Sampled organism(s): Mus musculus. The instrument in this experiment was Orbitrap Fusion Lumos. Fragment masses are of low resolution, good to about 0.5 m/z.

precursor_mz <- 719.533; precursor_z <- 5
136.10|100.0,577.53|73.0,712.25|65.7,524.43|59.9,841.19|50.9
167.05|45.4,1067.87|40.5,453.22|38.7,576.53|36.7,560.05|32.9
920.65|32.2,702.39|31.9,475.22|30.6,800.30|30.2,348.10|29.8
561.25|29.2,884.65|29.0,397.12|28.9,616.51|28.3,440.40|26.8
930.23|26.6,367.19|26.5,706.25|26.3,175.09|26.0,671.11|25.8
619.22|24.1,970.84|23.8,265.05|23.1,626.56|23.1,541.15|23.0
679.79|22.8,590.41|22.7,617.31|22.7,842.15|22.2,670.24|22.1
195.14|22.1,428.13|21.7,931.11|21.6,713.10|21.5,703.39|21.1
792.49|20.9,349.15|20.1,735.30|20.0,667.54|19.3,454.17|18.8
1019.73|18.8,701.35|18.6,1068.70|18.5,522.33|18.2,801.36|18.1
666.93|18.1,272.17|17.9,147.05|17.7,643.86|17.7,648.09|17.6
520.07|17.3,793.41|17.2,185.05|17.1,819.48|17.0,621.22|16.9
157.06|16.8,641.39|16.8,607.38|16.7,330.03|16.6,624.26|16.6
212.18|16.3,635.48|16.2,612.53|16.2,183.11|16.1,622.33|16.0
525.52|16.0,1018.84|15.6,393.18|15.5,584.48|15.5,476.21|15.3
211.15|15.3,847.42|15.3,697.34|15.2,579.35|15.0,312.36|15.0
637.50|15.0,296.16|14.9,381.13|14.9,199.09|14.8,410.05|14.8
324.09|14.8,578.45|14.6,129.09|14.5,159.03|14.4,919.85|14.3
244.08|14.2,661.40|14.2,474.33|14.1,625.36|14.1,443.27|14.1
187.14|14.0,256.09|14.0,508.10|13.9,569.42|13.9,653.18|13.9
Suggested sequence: unidentified
Measured neutral mass: 3592.629 Da